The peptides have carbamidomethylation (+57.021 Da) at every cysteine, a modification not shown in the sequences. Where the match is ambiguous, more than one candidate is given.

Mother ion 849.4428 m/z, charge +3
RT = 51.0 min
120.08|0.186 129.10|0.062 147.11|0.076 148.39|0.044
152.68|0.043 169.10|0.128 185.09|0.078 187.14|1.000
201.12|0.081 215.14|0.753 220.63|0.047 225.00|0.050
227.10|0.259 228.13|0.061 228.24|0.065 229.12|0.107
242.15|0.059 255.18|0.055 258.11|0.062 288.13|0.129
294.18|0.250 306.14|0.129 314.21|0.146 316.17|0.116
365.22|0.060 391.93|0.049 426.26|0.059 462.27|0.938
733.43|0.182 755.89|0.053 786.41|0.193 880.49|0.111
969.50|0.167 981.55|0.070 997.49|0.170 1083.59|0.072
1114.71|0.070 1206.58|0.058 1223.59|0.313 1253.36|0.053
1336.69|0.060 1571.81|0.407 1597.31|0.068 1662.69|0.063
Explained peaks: y(1) +K = 147.11, y(2) +F = 294.18, y(3) +A = 365.22, y(4) +P = 462.27, y(7) +GTI = 733.43, y(8) +F = 880.49, y(9) +T = 981.55, y(14) = 1571.81, y(14)^2 = 786.41, b(2) +TL = 215.14, b(3) +V = 314.21, b(11) = 1223.59, b(12) +I = 1336.69, y(1)-18 = 129.10, a(2) = 187.14, int(PA) = 169.10, int(TV) = 201.12, int(VE) = 229.12, int(IQ) = 242.15, int(EQ) = 258.11, int(GFT-18) = 288.13, int(GFT) = 306.14, int(PAF) = 316.17, immonium F = 120.08
Best candidate: TLVEQGFTVPEIQTTFGTIPAFK, carrying a sodium ion in place of a proton (+21.982 Da) at an undetermined site (very likely, 90%)

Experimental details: Cleaved with trypsin. What were the spectra measured on? Q Exactive.